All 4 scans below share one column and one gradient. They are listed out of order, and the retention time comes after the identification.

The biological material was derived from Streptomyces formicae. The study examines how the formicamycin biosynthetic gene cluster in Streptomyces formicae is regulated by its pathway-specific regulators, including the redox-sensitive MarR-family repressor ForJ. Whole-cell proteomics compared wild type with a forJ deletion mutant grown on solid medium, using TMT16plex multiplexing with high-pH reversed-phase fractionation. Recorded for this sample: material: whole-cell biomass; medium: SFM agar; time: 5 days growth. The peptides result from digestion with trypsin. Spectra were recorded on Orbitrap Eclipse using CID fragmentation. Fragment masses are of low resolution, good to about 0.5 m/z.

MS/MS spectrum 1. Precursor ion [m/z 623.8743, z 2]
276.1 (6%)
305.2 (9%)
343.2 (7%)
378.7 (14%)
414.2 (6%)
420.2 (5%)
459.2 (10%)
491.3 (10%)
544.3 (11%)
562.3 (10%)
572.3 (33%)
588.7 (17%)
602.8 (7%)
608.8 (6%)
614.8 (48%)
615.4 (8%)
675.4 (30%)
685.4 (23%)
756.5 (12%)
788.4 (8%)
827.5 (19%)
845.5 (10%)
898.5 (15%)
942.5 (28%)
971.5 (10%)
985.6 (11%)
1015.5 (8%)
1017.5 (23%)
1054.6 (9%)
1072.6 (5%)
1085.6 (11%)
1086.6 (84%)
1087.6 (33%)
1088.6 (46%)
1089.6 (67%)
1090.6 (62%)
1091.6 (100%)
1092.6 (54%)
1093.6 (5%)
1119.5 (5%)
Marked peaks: y4 at 420.2, y5 +A at 491.3, y6 +A at 562.3, y7 +L at 675.4, y8 +I at 788.4, y9 +G at 845.5, b2 +(+304.21)-PG at 459.2, b3 +I at 572.3, b4 +L at 685.4, b5 +A at 756.5, b6 +A at 827.5, b7 +A at 898.5, b8 +S at 985.6, b9 +S at 1072.6, b9-H2O at 1054.6, a3 at 544.3, parent-H2O^2 at 614.8
Rank 1: (+304.21)-PGILAAASSR
Reliability: 0.99
Elution time: 63.7 minutes

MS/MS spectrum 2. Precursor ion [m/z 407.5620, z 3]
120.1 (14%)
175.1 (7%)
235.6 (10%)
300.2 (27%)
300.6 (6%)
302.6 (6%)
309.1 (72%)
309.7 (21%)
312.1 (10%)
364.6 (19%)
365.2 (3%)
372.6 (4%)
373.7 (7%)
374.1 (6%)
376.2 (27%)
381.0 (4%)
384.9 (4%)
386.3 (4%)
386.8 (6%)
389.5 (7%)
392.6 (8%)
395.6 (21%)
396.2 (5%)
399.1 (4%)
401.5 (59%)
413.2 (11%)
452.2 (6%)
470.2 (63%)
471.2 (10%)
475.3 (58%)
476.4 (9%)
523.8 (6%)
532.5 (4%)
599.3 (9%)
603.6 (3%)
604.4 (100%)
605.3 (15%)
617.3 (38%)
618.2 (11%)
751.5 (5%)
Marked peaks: y1 +R at 175.1, y2 +H at 312.1, y3 +T at 413.2, y4 +G at 470.2, y4^2 at 235.6, y5 +F at 617.3, y5^2 at 309.1, y6^2 +E at 373.7, b1 +(+304.21)-A at 376.2, b2 +V at 475.3, b3 +E at 604.4, b4 +F at 751.5, b7^2 +GTH at 523.8, y4-H2O at 452.2, y5-H2O at 599.3, y5-H2O^2 at 300.2, y6-H2O^2 at 364.6, b5-H2O^2 at 395.6, parent-H2O^3 at 401.5, F immonium at 120.1, y4 isotope at 471.2, b2 isotope at 476.4, b3 isotope at 605.3, y5 isotope at 618.2
Rank 1: (+304.21)-AVEFGTHR
Reliability: 0.99
Elution time: 47.5 minutes

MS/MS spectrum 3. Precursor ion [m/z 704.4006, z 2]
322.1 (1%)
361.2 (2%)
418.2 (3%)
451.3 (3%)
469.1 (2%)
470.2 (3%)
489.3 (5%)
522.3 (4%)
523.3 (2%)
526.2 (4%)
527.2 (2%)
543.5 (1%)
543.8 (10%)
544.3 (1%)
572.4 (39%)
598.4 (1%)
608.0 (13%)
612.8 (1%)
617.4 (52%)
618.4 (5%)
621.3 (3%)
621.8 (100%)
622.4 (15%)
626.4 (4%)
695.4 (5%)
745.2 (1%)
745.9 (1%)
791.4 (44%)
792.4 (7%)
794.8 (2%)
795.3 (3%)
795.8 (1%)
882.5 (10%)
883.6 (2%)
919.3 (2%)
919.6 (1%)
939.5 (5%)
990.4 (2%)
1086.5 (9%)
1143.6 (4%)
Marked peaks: y3 +GVF at 322.1, y5 +GF at 526.2, y8 +PPA at 791.4, y10 +AQ at 990.4, b1 +(+304.21)-L at 418.2, b2 +A at 489.3, b3 +Q at 617.4, b6 +PPA at 882.5, b7 +G at 939.5, b8 +F at 1086.5, b9 +G at 1143.6, parent-H2O^2 at 695.4, y5 isotope at 527.2, b3 isotope at 618.4, y8 isotope at 792.4, b6 isotope at 883.6
Rank 1: (+304.21)-LAQPPAGFGVF
Reliability: 0.99
Elution time: 97.0 minutes

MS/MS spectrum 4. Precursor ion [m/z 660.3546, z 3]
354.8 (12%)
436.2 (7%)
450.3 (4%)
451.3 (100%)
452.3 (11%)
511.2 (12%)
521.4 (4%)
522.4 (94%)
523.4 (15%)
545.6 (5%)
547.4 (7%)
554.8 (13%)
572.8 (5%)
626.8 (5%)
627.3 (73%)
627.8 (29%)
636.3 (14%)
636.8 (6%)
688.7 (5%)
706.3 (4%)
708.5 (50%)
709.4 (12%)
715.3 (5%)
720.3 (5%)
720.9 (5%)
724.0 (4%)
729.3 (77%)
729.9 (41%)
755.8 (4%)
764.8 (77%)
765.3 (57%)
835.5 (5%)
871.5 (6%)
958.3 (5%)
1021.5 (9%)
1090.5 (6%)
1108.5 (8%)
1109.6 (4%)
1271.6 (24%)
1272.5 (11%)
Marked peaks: y1 +K(+304.21) at 451.3, y2 +A at 522.4, y3 +W at 708.5, y3^2 at 354.8, y4 +Y at 871.5, y4^2 at 436.2, y6^2 +WS at 572.8, b2 +(+304.21)-LE at 547.4, b6 at 835.5, b7 +W at 1021.5, b7^2 at 511.2, b8 +S at 1108.5, b8^2 at 554.8, b9 +Y at 1271.6, b9^2 at 636.3, b10^2 +W at 729.3, b11^2 +A at 764.8, b8-H2O at 1090.5, b9-H2O^2 at 627.3, b10-H2O^2 at 720.3, b11-H2O^2 at 755.8, y1 isotope at 452.3, y2 isotope at 523.4, y3 isotope at 709.4, b8 isotope at 1109.6, b9 isotope at 1272.5
Rank 1: (+304.21)-LESSGGWSYWAK(+304.21)
Reliability: 0.99
Elution time: 83.0 minutes